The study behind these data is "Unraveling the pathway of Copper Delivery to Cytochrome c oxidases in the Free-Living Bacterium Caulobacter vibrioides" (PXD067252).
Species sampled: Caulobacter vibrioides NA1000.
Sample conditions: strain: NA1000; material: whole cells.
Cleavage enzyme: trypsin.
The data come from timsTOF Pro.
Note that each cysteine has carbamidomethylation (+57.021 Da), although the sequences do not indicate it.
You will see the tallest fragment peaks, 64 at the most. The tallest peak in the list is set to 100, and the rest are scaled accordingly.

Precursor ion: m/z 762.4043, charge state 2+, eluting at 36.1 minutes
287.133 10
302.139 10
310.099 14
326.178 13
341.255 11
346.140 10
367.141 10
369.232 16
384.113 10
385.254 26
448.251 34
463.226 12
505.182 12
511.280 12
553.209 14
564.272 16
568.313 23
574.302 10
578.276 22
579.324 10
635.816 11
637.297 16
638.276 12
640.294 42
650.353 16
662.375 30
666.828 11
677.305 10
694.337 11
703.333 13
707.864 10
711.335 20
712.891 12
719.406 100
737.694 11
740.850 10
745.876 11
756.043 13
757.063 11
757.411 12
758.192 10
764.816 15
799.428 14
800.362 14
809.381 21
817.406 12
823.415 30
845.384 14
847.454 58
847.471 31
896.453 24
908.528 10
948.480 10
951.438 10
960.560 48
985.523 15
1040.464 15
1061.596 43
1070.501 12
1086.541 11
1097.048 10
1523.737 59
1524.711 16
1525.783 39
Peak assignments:
m/z 448.25: y4+
m/z 662.38: y6+ +TI
m/z 719.41: y7+ +G
m/z 847.47: y8+ +Q
m/z 960.56: y9+ +L
m/z 1061.60: y10+ +T
m/z 463.23: b4+
m/z 564.27: b5+ +T
First choice: VFSETLQGTISSVR (prob. 90%)
Modified residues: none
Molecular formula: C66H110N18O23
Precursor mass error: -3.3 ppm
Intensity explained: 26%
Backbone bonds with an ion: 6 of 13
Protein match: Regulatory protein FlaEY (flaEY, P15345)
Location: 329-342
Taxon: Caulobacter vibrioides
Measured neutral mass: 1522.794 Da